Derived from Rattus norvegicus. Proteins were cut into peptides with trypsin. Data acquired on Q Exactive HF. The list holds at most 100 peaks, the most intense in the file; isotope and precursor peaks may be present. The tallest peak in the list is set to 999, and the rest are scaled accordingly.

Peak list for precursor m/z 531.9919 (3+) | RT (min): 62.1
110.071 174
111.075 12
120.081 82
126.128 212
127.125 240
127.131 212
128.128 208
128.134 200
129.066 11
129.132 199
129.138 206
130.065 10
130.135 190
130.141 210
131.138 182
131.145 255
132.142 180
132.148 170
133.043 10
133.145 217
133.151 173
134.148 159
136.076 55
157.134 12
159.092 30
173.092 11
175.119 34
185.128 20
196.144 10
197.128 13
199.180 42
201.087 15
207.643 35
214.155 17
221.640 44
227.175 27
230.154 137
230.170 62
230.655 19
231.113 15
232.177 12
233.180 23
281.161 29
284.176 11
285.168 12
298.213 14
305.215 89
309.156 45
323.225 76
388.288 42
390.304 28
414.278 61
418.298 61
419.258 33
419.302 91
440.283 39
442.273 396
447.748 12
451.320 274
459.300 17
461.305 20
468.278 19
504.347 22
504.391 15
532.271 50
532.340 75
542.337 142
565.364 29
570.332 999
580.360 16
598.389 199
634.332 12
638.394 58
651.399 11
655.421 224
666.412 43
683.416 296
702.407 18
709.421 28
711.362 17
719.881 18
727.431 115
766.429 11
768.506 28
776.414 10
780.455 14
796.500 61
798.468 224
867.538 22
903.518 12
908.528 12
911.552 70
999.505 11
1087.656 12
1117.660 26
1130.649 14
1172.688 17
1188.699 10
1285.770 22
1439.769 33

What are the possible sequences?
[+304.2071]-HQIIAEFK[+304.2071] (99%)

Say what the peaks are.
[(110.071, "imm. H"), (111.075, "imm. H M+1"), (120.081, "imm. F"), (126.128, "reporter"), (127.125, "reporter"), (127.131, "reporter"), (128.128, "reporter"), (128.134, "reporter"), (129.132, "reporter"), (129.138, "reporter"), (130.135, "reporter"), (130.141, "reporter"), (131.138, "reporter"), (131.145, "reporter"), (132.142, "reporter"), (132.148, "reporter"), (133.145, "reporter"), (133.151, "reporter"), (134.148, "reporter"), (157.134, "internal IA-CO"), (173.092, "internal AE-CO"), (185.128, "internal IA"), (199.180, "internal II-CO"), (201.087, "internal AE"), (221.640, "b1²⁺"), (227.175, "internal II"), (298.213, "internal IIA"), (305.215, "cleaved tag"), (414.278, "a1"), (442.273, "b1"), (451.320, "y1"), (542.337, "a2"), (570.332, "b2"), (598.389, "y2"), (655.421, "a3"), (683.416, "b3"), (709.421, "y3-H2O"), (727.431, "y3"), (768.506, "a4"), (780.455, "y4-H2O"), (796.500, "b4"), (798.468, "y4"), (867.538, "b5"), (911.552, "y5")]

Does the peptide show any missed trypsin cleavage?
It has none.

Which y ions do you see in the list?
y1, y2, y3, y4 and y5.